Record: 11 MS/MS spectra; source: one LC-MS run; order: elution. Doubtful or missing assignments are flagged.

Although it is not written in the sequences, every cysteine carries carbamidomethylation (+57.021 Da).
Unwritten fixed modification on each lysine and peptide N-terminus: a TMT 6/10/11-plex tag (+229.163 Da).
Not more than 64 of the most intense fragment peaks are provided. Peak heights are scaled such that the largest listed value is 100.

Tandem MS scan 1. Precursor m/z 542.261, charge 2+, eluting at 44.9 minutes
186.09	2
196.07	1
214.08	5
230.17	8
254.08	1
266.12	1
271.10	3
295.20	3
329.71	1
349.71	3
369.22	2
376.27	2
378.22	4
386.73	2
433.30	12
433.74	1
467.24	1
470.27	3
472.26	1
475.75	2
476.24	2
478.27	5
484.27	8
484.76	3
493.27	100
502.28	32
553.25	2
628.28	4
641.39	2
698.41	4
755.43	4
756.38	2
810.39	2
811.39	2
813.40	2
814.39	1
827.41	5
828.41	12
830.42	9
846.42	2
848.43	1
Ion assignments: -
Peptide call: no reliable match

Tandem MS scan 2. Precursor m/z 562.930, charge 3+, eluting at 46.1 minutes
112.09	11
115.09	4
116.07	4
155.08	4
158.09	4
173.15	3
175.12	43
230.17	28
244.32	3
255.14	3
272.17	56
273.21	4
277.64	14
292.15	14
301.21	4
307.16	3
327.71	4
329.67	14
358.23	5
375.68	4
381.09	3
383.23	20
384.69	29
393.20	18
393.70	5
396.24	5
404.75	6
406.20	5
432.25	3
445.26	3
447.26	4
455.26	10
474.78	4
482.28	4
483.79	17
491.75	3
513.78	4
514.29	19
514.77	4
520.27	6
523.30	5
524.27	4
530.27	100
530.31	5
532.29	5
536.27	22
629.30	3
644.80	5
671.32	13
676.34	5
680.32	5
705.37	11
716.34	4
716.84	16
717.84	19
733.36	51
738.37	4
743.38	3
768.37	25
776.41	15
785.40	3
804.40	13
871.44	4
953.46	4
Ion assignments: y_1 +R 175.12; y_4 +GSS 406.20; b_1 +A 301.21; b_2 +G 358.23; b_3 +S 445.26; b_4 +S 532.29; b_6 +SG 676.34; b_7 +G 733.36; b_8 +A 804.40; y_1-NH3 158.09; y_8-H3PO4 785.40; y_8-H3PO4²⁺ 393.20; y_15-H3PO4²⁺ 644.80; a_1 273.21; a_7 705.37; a_8 776.41; p-H3PO4³⁺ 530.27; imm R-NH3 112.09; whole tag 230.17
Peptide call: AGSSSGGAPGS[Phospho]RGSSR
Confidence in the match: leaning
Competing matches: AGSSSGGAPGSRGSS[Phospho]R [doubtful]

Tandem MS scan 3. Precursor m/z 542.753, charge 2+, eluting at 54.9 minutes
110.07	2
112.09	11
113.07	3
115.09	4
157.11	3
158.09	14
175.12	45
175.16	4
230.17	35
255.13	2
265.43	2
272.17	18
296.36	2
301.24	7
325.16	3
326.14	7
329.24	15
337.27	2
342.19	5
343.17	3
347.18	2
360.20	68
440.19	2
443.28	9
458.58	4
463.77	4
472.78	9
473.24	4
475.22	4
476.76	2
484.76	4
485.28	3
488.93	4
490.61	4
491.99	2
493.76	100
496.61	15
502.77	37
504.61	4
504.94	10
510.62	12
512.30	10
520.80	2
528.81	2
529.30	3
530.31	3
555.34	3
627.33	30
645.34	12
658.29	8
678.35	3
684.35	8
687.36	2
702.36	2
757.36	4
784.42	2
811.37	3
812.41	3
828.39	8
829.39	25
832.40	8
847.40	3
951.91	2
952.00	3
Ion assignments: y_1 +R 175.12; y_3 +GQ 360.20; y_4 +D 475.22; b_1 +V 329.24; b_2 +N 443.28; y_1-H2O 157.11; y_1-NH3 158.09; y_3-H2O 342.19; y_3-NH3 343.17; y_6-H3PO4 658.29; b_3-H3PO4 512.30; b_4-H3PO4 627.33; b_5-H3PO4 684.35; b_6-H3PO4 812.41; a_1 301.24; p-H3PO4²⁺ 493.76; imm R-NH3 112.09; whole tag 230.17
Peptide call: VNS[Phospho]DGQR
Confidence in the match: fairly confident
Mods: phosphorylation on S3; Calculated monoisotopic mass: 1083.4913 Da; Bond coverage: 5 of 6; Residues whose order the peaks leave open: G5-Q6

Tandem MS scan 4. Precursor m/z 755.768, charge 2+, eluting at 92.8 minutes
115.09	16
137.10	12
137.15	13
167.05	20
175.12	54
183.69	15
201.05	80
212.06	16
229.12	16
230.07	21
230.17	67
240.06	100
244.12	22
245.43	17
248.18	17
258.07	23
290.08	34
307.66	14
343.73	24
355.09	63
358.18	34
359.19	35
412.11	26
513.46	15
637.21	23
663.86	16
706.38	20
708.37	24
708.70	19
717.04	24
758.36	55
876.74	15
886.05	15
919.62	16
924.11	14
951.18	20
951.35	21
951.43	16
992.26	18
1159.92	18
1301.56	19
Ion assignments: -
Peptide call: no peptide assigned

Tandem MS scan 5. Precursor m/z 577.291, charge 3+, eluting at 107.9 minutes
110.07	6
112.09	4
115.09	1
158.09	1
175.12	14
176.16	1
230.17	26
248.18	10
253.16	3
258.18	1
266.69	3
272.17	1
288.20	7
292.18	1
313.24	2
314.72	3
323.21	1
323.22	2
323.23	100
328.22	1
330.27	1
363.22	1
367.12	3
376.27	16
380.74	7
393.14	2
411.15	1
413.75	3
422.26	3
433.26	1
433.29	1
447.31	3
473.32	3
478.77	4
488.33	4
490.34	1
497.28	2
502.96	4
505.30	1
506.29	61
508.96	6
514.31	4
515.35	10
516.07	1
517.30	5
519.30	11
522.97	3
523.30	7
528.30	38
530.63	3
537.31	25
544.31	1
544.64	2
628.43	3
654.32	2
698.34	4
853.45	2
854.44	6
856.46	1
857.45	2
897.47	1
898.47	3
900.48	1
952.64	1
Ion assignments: -
Peptide call: no reliable match

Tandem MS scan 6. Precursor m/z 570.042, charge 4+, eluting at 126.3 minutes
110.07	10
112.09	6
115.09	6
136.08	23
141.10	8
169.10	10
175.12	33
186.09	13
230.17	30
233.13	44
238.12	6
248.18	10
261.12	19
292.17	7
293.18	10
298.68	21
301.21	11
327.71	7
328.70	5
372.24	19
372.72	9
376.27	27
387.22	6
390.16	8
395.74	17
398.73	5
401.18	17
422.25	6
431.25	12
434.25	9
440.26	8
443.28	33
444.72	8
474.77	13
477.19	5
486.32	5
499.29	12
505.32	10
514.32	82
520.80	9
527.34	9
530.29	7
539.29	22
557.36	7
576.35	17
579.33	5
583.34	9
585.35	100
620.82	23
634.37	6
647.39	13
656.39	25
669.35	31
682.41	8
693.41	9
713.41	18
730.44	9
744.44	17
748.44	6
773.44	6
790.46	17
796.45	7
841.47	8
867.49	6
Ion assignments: y_1 +R 175.12; y_4 +PVR 527.34; y_8²⁺ 440.26; b_1 +A 301.21; b_2 +A 372.24; b_3 +A 443.28; b_4 +A 514.32; b_5 +A 585.35; b_6 +A 656.39; b_7 +G 713.41; b_8 +Q 841.47; y_5-H2O²⁺ 298.68; y_6-H2O 693.41; y_7-H2O 790.46; y_7-H2O²⁺ 395.74; y_8-H2O²⁺ 431.25; y_9-H2O²⁺ 474.77; y_10-H2O²⁺ 539.29; a_4 486.32; a_5 557.36; int. AP-CO 141.10; int. AP 169.10; int. GQ 186.09; int. PPSPVR 634.37; imm R-NH3 112.09; imm Y 136.08; whole tag 230.17
Peptide call: AAAAAAGQPY[Phospho]ESAPPSPVRR as its M+1 isotope
Confidence in the match: fairly confident
Mods: phosphorylation on Y10; Calculated monoisotopic mass: 2275.1313 Da; Bond coverage: 11 of 19; Residues whose order the peaks leave open: P9-S12, A13-S16, P17-R19

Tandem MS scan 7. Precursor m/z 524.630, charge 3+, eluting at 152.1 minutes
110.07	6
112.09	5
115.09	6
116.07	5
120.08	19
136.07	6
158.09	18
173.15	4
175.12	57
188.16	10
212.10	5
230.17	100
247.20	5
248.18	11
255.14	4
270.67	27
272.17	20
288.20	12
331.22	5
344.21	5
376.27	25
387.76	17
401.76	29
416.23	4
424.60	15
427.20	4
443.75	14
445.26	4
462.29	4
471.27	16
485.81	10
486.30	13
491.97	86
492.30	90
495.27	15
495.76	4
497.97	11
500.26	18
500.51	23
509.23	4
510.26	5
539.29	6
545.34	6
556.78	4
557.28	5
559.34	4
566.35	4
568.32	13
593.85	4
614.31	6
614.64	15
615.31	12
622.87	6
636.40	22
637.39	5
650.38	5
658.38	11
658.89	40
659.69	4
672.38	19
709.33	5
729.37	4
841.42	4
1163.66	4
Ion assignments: y_1 +R 175.12; y_2 +L 288.20; b_1 +N 344.21; b_2 +T 445.26; b_3²⁺ +K 401.76; b_5²⁺ +PA 485.81; b_6²⁺ +F 559.34; y_1-NH3 158.09; y_6-H3PO4 672.38; b_7-H3PO4²⁺ 593.85; p-H3PO4³⁺ 491.97; imm R-NH3 112.09; imm F 120.08; whole tag 230.17; p-H3PO4³⁺ iso1 492.30
Peptide call: NTKPAFS[Phospho]LR
Confidence in the match: fairly confident
Mods: phosphorylation on S7; Calculated monoisotopic mass: 1570.8638 Da; Bond coverage: 7 of 8; Residues whose order the peaks leave open: P4-A5

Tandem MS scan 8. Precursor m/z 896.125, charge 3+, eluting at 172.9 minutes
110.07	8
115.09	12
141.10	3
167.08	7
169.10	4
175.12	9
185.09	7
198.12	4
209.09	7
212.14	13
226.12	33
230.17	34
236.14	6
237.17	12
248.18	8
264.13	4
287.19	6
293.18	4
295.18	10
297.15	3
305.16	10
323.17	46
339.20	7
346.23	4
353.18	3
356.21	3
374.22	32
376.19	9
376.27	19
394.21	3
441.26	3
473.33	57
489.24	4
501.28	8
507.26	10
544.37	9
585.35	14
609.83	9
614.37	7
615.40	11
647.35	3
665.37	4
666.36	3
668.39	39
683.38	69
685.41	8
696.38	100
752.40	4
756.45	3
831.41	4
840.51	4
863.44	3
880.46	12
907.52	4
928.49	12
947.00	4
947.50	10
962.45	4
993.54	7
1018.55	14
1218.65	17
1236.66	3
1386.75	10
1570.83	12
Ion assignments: y_1 +R 175.12; y_4 +GSG 376.19; y_7 +PPI 683.38; b_1 +G 287.19; b_2 +S 374.22; b_5 +PPQ 696.38; b_8 +PPQ 1018.55; y_7-H2O 665.37; y_7-NH3 666.36; y_8-H3PO4 752.40; y_9-H3PO4 880.46; y_10-H3PO4 993.54; y_12-H3PO4 1218.65; y_12-H3PO4²⁺ 609.83; y_14-H3PO4 1386.75; y_16-H3PO4 1570.83; y_19-H3PO4²⁺ 947.00; b_2-H2O 356.21; a_2 346.23; a_5 668.39; int. PA-CO 141.10; int. SP-H2O 167.08; int. PA 169.10; int. SP 185.09; int. PQ-CO 198.12; int. PQ 226.12; int. APQ 297.15; int. PPQ 323.17; int. PQL 339.20; int. PSPA 353.18; int. PAPQ 394.21; int. PPQPS 507.26; whole tag 230.17
Peptide call: GSPPQPPQPSPAPQLQS[Phospho]PPIGSGR
Confidence in the match: confident
Mods: phosphorylation on S17; Calculated monoisotopic mass: 2685.3479 Da; Bond coverage: 7 of 23; Residues whose order the peaks leave open: P3-Q5, P6-Q8, P9-S17, P18-I20, G21-G23

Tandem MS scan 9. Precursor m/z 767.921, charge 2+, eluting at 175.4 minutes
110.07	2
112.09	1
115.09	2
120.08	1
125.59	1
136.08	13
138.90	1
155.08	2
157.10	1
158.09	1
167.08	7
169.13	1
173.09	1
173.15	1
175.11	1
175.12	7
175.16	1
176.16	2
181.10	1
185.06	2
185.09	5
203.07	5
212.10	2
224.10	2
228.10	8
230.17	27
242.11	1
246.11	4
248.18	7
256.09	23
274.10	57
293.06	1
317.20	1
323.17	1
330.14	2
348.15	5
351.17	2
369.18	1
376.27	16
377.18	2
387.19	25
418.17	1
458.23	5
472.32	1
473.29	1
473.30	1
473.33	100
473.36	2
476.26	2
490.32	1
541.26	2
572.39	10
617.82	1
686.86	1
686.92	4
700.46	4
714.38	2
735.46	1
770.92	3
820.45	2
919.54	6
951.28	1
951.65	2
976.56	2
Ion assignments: -
Peptide call: no reliable match

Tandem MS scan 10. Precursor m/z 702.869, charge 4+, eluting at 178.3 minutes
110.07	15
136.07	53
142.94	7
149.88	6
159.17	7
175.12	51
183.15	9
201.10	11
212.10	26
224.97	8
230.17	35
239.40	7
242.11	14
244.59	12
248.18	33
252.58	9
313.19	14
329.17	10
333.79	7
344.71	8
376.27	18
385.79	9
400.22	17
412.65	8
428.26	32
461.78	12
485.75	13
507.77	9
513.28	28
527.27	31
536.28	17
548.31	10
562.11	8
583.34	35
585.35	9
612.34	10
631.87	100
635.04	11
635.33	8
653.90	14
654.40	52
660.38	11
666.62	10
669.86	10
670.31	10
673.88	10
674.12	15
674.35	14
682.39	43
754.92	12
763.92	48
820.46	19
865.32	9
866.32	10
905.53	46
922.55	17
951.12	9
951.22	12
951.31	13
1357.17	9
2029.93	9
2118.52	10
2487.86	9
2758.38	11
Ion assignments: y_1 +R 175.12; y_4 +PGV 428.26; y_8 922.55; y_8²⁺ 461.78; y_11²⁺ +SGV 583.34; y_12²⁺ +P 631.87; y_13²⁺ +T 682.39; y_14²⁺ +Y 763.92; y_15²⁺ +L 820.46; y_8-NH3 905.53; y_13-NH3²⁺ 673.88; y_14-H2O²⁺ 754.92; b_3-NH3 612.34; b_5-H3PO4²⁺ 400.22; b_7-H3PO4²⁺ 485.75; b_8-H3PO4²⁺ 536.28; b_10-H3PO4²⁺ 674.35; int. PSG 242.11; imm Y 136.07; whole tag 230.17
Peptide call: RGWS[Phospho]TGNTLYTPSGVPIQRPGVR
Confidence in the match: tentative
Competing matches: RGWST[Phospho]GNTLYTPSGVPIQRPGVR [doubtful]

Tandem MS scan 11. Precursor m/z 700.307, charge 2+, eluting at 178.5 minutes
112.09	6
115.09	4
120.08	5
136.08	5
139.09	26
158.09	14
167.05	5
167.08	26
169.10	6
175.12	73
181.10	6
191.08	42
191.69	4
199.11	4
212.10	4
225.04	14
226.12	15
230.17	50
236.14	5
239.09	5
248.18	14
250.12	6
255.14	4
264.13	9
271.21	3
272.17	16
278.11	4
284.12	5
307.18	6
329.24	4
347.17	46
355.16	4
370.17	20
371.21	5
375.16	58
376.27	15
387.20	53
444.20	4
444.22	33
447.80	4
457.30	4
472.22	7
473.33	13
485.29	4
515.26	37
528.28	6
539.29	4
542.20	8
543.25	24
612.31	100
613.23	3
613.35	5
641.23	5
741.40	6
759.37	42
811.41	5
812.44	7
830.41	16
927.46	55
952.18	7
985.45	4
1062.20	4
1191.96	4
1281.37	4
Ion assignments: y_1 +R 175.12; y_3 +PD 387.20; y_4 +Q 515.26; y_5 +P 612.31; y_6 +F 759.37; y_1-NH3 158.09; y_3-NH3 370.17; b_3-H3PO4 543.25; imm R-NH3 112.09; imm F 120.08; whole tag 230.17
Peptide call: S[Phospho]EDFPQPDR
Confidence in the match: tentative

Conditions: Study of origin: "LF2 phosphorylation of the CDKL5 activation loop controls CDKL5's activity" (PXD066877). Origin (species): Chlamydomonas reinhardtii. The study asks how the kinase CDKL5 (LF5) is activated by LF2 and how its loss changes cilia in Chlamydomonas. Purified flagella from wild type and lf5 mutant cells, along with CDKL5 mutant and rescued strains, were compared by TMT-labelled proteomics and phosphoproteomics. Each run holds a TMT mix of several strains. Sample details: method: TMT 6-plex, Q Exactive Plus. enzyme=trypsin. Fragmented using HCD.